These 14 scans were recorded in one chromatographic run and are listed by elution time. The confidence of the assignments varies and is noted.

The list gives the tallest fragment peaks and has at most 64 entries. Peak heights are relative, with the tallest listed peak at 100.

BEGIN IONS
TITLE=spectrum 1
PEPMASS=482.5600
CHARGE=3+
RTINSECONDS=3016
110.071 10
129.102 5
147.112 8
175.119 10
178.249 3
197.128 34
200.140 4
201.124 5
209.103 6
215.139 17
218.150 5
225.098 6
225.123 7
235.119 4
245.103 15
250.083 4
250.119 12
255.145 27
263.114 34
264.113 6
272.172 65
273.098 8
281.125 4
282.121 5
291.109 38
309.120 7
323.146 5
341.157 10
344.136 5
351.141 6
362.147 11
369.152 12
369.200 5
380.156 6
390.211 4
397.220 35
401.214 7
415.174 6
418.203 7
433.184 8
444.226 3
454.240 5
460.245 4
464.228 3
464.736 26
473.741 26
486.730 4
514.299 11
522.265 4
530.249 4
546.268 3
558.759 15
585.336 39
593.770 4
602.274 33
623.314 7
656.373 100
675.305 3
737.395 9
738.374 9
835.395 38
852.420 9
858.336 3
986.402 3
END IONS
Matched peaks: y(1) at 147.112, y(2) at 218.150, y(4) at 460.245, y(5) at 623.314, y(7) at 835.395, y(7)(2+) at 418.203, y(8)(2+) at 486.730, y(9)(2+) at 530.249, y(10)(2+) at 558.759, y(11)(2+) at 602.274, y(1)-H2O at 129.102, y(2)-H2O at 200.140, y(2)-NH3 at 201.124, y(11)-NH3(2+) at 593.770, b(2)-H2O at 225.123, a(2) at 215.139, internal GSH at 282.121, internal SGSH at 369.152, H immonium at 110.071
Candidates, best first:
* ELSGSHPDYNQAK	very strong, 99%
Error: -0.1 ppm
Share of listed intensity explained: 23%
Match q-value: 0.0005

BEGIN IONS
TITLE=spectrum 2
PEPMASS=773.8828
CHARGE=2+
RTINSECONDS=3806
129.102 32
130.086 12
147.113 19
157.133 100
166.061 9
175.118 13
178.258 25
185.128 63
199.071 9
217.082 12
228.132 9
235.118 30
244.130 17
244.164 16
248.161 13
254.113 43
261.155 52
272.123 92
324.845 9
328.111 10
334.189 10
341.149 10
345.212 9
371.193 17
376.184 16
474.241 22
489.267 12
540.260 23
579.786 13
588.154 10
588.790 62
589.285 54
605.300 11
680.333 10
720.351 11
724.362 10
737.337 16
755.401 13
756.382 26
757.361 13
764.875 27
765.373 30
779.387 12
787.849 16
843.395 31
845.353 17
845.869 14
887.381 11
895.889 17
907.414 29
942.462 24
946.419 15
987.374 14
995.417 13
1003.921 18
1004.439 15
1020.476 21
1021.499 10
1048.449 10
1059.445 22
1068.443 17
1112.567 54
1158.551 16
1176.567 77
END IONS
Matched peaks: y(1) at 147.113, y(2) at 248.161, y(3) at 345.212, y(6) at 680.333, y(7) at 843.395, y(8) at 942.462, y(9)(2+) at 540.260, y(10) at 1176.567, y(10)(2+) at 588.790, b(2) at 272.123, b(3) at 371.193, b(5) at 605.300, y(1)-H2O at 129.102, y(1)-NH3 at 130.086, y(10)-CH4SO at 1112.567, y(10)-H2O at 1158.551, y(10)-H2O(2+) at 579.786, b(2)-H2O at 254.113, a(2) at 244.130, parent-H2O(2+) at 764.875, parent-NH3(2+) at 765.373, internal VPH at 334.189
Candidates, best first:
* (+42.01)-TQVPHVYTM(+15.99)SPTK	strong, 90%
Error: +0.9 ppm
Share of listed intensity explained: 43%
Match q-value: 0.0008

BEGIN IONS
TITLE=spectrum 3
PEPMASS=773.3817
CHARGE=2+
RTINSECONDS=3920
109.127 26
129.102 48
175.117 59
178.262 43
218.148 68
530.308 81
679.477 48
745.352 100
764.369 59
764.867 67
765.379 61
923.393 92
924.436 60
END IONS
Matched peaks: y(1) at 175.117, y(4) at 530.308, y(6) at 764.369, y(6) isotope at 765.379
Candidates, best first:
* KQNWSHM(+15.99)SRAQR as its M+1 isotope	weak, 50%

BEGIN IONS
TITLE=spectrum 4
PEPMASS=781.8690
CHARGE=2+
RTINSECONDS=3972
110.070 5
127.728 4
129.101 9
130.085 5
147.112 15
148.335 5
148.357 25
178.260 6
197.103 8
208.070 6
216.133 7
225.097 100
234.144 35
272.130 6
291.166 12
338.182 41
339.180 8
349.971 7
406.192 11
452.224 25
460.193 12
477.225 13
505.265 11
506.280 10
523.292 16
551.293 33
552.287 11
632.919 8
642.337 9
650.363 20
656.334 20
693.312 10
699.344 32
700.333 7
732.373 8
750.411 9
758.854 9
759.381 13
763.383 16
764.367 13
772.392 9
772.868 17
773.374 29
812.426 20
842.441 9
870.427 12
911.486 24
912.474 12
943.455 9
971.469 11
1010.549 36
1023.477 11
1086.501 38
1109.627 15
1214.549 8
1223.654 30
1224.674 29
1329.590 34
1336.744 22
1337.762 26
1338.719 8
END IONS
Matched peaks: y(1) at 147.112, y(2) at 234.144, y(4) at 477.225, y(6) at 693.312, b(2) at 272.130, b(6) at 656.334, b(8) at 870.427, b(9) at 971.469, b(10) at 1086.501, b(11) at 1214.549, b(12) at 1329.590, y(1)-H2O at 129.101, y(1)-NH3 at 130.085, y(2)-H2O at 216.133, y(4)-NH3 at 460.193, b(5)-H2O at 523.292, parent-H2O(2+) at 772.868, parent-H2O(2+) isotope at 773.374
Candidates, best first:
* RDGVLDS(+27.99)VTDQDSK	strong, 85%
Error: +0.9 ppm
Share of listed intensity explained: 29%
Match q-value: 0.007

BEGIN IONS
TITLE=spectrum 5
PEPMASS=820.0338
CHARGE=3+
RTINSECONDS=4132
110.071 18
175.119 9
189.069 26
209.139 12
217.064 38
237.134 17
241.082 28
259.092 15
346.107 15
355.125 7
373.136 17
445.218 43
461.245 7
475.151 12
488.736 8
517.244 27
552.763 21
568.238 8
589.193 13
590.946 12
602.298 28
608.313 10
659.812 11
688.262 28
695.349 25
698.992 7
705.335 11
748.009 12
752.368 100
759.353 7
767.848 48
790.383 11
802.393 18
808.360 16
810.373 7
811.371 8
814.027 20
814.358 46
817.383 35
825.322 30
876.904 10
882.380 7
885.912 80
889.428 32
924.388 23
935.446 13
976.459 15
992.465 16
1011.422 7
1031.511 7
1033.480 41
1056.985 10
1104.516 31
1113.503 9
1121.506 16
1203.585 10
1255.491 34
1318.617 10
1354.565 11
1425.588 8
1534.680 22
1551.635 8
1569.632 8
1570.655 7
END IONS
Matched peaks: y(1) at 175.119, y(6) at 608.313, y(7) at 695.349, y(9) at 889.428, y(9)(2+) at 445.218, y(10) at 976.459, y(10)(2+) at 488.736, y(11) at 1033.480, y(11)(2+) at 517.244, b(14) at 1425.588, b(16) at 1569.632, b(16)-H2O at 1551.635, parent-H2O(3+) at 814.027, parent-NH3(3+) at 814.358, H immonium at 110.071
Candidates, best first:
* SGSGWSSSRGPYESGSGHSS(-18.01)GLGHR	very weak, 30%
* SGSGWSSSRGPYESGSGHS(-18.01)SGLGHR	very weak, 5%

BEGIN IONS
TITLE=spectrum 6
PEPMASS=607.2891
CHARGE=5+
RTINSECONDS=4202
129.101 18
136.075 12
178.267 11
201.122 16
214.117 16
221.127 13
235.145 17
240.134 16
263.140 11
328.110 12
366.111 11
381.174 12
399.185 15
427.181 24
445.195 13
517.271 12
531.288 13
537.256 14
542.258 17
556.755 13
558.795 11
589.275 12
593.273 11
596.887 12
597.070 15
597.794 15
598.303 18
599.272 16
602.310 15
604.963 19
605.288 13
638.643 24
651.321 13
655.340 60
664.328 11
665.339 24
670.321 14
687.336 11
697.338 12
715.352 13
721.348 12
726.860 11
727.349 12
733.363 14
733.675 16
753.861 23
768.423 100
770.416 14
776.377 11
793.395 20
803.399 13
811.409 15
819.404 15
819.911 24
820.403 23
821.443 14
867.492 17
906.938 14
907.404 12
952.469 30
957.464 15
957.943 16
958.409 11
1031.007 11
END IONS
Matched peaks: y(5) at 651.321, y(9)(2+) at 537.256, y(11)(2+) at 670.321, y(12)(2+) at 726.860, y(13)(2+) at 776.377, y(14)(2+) at 819.911, y(15)(2+) at 906.938, y(15)(3+) at 604.963, y(16)(2+) at 957.464, y(16)(3+) at 638.643, y(17)(2+) at 1031.007, y(18)(3+) at 721.348, y(10)-NH3(2+) at 593.273, y(14)-NH3(2+) at 811.409, b(2)-H2O at 240.134
Candidates, best first:
* EKWQQGNTFTC[+71.0371]SVLHEGLHN[+0.9840]HHTEK	very weak, 35%

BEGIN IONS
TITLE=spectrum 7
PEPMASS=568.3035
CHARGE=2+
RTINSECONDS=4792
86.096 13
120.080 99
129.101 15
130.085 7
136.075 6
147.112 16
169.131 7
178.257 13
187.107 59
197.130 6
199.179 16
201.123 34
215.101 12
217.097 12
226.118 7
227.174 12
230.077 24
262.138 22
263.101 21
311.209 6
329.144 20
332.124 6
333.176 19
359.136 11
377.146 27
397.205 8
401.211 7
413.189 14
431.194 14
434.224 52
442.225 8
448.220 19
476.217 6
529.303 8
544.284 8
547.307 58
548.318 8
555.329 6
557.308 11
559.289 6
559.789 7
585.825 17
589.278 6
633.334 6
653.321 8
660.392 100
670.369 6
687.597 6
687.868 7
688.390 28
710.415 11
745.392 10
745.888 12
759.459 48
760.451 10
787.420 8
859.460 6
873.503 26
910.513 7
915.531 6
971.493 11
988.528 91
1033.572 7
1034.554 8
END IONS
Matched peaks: y(1) at 147.112, y(2) at 262.138, y(3) at 333.176, y(4) at 434.224, y(5) at 547.307, y(6) at 660.392, y(7) at 759.459, y(8) at 873.503, y(9) at 988.528, b(2) at 263.101, b(3) at 377.146, b(4) at 476.217, y(1)-H2O at 129.101, y(1)-NH3 at 130.085, b(3)-H2O at 359.136, a(4) at 448.220, parent-NH3(2+) at 559.789, internal LL-CO at 199.179, internal LL at 227.174, internal N(+0.98)N at 230.077, internal N(+0.98)NV at 329.144, L/I immonium at 86.096, F immonium at 120.080
Candidates, best first:
* FN(+0.98)NVLLTADK	very strong, 99%
Error: +0.3 ppm
Share of listed intensity explained: 62%
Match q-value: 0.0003

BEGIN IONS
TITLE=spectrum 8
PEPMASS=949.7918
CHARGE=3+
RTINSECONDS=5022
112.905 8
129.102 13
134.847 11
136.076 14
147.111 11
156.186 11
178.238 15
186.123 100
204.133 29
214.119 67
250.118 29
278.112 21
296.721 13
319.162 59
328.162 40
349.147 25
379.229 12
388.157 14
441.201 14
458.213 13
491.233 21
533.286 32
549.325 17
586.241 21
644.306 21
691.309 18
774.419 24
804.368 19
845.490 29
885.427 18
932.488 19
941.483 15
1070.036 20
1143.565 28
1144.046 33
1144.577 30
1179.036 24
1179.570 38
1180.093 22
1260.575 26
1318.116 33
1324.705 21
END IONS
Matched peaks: y(1) at 147.111, y(2) at 204.133, y(3) at 319.162, y(5) at 533.286, y(19)(2+) at 1070.036, y(20)(2+) at 1143.565, b(2) at 214.119, b(3) at 328.162, b(4) at 491.233, y(1)-H2O at 129.102, b(6)-H2O at 691.309, a(2) at 186.123, internal NY-CO at 250.118, internal NY at 278.112, Y immonium at 136.076
Candidates, best first:
* NVNYAFVEYHQSHDANIALQTLN(+0.98)GK	strong, 90%
Error: -3.1 ppm
Share of listed intensity explained: 48%
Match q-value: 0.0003

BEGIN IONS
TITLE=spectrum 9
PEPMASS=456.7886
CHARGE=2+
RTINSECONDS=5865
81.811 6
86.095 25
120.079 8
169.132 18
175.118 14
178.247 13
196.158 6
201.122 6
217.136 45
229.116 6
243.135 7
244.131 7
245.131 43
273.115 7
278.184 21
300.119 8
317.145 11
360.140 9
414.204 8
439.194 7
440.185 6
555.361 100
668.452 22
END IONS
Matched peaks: y(1) at 175.118, y(5) at 555.361, y(5)(2+) at 278.184, y(6) at 668.452, b(2) at 244.131, L/I immonium at 86.095
Candidates, best first:
* DKLIPLGR as its M+1 isotope	weak, 45%

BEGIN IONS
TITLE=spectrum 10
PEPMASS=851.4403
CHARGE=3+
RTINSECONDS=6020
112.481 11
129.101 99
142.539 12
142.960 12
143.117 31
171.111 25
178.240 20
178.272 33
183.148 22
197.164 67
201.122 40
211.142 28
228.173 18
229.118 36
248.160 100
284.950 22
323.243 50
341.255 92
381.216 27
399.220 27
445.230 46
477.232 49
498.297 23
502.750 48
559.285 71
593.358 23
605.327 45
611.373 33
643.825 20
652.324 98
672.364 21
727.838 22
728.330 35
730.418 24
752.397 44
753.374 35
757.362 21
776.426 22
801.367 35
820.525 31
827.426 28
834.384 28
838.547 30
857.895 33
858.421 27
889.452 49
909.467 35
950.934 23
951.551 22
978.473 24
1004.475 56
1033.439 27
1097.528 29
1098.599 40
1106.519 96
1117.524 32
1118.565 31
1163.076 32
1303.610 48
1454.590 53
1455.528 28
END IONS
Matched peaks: y(2) at 248.160, y(4) at 477.232, y(5) at 605.327, y(6) at 752.397, y(7) at 889.452, y(7)(2+) at 445.230, y(8) at 1004.475, y(8)(2+) at 502.750, y(9)(2+) at 559.285, y(11) at 1303.610, y(11)(2+) at 652.324, y(14)(2+) at 857.895, y(16)(2+) at 950.934, y(19)(2+) at 1106.519, y(20)(2+) at 1163.076, b(2) at 228.173, b(3) at 341.255, b(8) at 838.547, y(1)-H2O at 129.101, y(19)-H2O(2+) at 1097.528, b(2)-NH3 at 211.142, b(3)-H2O at 323.243, b(8)-H2O at 820.525, internal LS at 201.122, internal ID at 229.118, internal PTLSVL at 611.373
Candidates, best first:
* KVLPTLSVLFC[+47.9847]GEIDHFKNDTK	weak, 40%

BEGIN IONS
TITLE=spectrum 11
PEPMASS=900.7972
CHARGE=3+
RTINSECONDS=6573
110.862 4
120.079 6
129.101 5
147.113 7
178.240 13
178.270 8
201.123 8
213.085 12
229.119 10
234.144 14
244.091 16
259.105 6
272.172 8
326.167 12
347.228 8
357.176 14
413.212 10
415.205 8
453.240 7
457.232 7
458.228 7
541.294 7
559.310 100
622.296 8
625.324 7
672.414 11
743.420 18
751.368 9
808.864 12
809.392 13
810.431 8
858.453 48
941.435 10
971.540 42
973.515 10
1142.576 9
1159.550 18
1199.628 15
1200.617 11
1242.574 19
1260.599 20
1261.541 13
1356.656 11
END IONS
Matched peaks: y(1) at 147.113, y(2) at 234.144, y(3) at 347.228, y(5) at 559.310, y(7) at 743.420, y(8) at 858.453, y(9) at 971.540, y(11) at 1199.628, b(11) at 1159.550, b(12) at 1260.599, b(14)(2+) at 751.368, y(1)-H2O at 129.101, y(5)-H2O at 541.294, b(12)-H2O at 1242.574, b(13)-NH3 at 1356.656, internal IS at 201.123, internal PD at 213.085, internal DL at 229.119, internal QD at 244.091, internal IQD at 357.176, internal DLLD at 457.232, internal TIQD at 458.228
Candidates, best first:
* SSQTAGYHVDLTIQDLLDAIPDISK	strong, 90%
Error: +1.6 ppm
Share of listed intensity explained: 68%
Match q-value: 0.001

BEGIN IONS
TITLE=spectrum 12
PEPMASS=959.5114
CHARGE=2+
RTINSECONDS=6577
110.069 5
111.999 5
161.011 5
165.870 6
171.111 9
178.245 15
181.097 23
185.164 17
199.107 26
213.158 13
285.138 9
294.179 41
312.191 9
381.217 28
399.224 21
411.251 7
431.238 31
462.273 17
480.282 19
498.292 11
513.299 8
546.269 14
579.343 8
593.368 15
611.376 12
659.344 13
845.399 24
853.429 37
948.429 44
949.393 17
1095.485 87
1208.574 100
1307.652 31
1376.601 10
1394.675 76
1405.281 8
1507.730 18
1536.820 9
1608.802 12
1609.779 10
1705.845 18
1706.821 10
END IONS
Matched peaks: y(2) at 294.179, y(3) at 431.238, y(4) at 546.269, y(5) at 659.344, y(7) at 845.399, y(8) at 948.429, y(9) at 1095.485, y(10) at 1208.574, y(11) at 1307.652, y(12) at 1394.675, y(13) at 1507.730, y(14) at 1608.802, y(15) at 1705.845, y(15)(2+) at 853.429, b(2) at 213.158, b(4) at 411.251, b(6) at 611.376, b(6)-H2O at 593.368, a(2) at 185.164, internal PT-CO at 171.111, internal PT-H2O at 181.097, internal PT at 199.107, internal LPT at 312.191, internal PTLS at 399.224, internal PTLSV at 498.292, H immonium at 110.069
Candidates, best first:
* VLPTLSVLFCGEIDHFK	strong, 90%

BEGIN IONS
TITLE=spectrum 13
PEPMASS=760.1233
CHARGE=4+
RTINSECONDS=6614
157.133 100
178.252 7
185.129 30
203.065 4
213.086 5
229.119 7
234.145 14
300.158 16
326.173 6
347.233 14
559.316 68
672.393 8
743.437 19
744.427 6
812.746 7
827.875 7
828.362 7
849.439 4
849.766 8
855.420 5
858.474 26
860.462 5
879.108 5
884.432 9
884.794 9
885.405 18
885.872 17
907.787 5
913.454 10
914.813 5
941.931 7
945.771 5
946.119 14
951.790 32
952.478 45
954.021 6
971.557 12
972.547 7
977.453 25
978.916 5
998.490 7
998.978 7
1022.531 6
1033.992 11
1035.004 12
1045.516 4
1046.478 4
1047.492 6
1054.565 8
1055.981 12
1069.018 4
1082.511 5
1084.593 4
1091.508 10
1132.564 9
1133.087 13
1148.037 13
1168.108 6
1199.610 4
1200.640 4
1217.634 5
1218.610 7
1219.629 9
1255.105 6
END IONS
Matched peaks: y(2) at 234.145, y(3) at 347.233, y(5) at 559.316, y(6) at 672.393, y(7) at 743.437, y(8) at 858.474, y(9) at 971.557, y(18)(2+) at 1022.531, y(20)(2+) at 1132.564, y(21)(2+) at 1168.108, y(22)(2+) at 1218.610, y(22)(3+) at 812.746, y(23)(3+) at 855.420, y(24)(3+) at 884.432, y(25)(3+) at 913.454, y(26)(3+) at 951.790, b(2) at 185.129, b(3) at 300.158, b(18)(2+) at 977.453, b(19)(2+) at 1033.992, b(21)(2+) at 1148.037, a(2) at 157.133, internal PD at 213.086, internal ID at 229.119, internal IPD at 326.173
Candidates, best first:
* AIDSSQTAGYHVDLTIQDLLDAIPDISK with a potassium ion in place of a proton (+37.956 Da); the site is not settled	weak, 40%

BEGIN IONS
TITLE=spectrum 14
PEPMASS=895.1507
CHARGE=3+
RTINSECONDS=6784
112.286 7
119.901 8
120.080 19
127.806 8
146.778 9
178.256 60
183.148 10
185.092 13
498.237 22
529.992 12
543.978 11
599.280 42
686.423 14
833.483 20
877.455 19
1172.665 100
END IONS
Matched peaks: -
Candidates, best first: not identified

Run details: Yeast (Saccharomyces cerevisiae) strains expressing HA-tagged Tom40 or a Tom40-18 variant were compared with a pdr5-deletion strain carrying the empty p426-ADH vector, four replicates each. The design likely probes proteins associated with the mitochondrial outer membrane translocase Tom40. The sample: organism: Saccharomyces cerevisiae. The proteins underwent trypsin digestion. Fragmentation by HCD.